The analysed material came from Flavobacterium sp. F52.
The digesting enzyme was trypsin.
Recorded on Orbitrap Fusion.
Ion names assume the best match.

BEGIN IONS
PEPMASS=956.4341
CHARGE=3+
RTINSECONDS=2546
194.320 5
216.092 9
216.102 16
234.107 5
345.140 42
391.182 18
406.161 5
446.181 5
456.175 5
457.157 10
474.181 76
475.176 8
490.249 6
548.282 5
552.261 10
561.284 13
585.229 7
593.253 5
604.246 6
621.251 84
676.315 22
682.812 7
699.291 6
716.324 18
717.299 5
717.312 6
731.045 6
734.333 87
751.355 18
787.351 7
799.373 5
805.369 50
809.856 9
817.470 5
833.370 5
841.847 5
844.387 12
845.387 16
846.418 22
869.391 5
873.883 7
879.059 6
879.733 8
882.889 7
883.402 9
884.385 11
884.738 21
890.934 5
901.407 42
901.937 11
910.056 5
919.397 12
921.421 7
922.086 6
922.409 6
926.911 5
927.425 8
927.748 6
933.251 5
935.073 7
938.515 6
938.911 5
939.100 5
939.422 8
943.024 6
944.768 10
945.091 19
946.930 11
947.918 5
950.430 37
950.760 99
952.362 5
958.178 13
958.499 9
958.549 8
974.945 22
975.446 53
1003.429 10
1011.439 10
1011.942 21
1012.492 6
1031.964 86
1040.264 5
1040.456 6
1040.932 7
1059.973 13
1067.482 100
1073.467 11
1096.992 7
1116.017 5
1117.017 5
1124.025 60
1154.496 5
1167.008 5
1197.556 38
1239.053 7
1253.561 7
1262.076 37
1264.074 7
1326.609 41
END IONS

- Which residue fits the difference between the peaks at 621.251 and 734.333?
  The separation is 113.082, consistent with leucine or isoleucine (L/I) at residue mass 113.084.

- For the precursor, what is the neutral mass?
  The expression (m/z − 1.00728) × 3 evaluates to 2866.280 Da.

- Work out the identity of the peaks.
  391.182 -> y3; 490.249 -> y4; 561.284 -> y5; 676.315 -> y6; 846.418 -> y8; 552.261 -> y10 2+; 682.812 -> y12 2+; 751.355 -> y13 2+; 844.387 -> y14 2+; 901.407 -> y15 2+; 974.945 -> y16 2+; 1031.964 -> y17 2+; 1067.482 -> y18 2+; 1124.025 -> y19 2+; 1197.556 -> y20 2+; 1262.076 -> y21 2+; 1326.609 -> y22 2+; 884.738 -> y22 3+; 927.425 -> y23 3+; 345.140 -> b3; 474.181 -> b4; 621.251 -> b5; 734.333 -> b6; 805.369 -> b7; 882.889 -> b14 2+; 1011.439 -> b16 2+; 1239.053 -> b21 2+; 1253.561 -> y21-NH3 2+; 456.175 -> b4-H2O; 457.157 -> b4-NH3; 716.324 -> b6-H2O; 717.312 -> b6-NH3; 787.351 -> b7-H2O; 873.883 -> b14-H2O 2+; 593.253 -> a5; 950.430 -> precursor-H2O 3+; 950.760 -> precursor-NH3 3+; 406.161 -> internal-EEF; 1011.942 -> b16 2+ iso1

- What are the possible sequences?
  SQEEFLANFNWHNFQEGIDAVDEK (prob. 99%)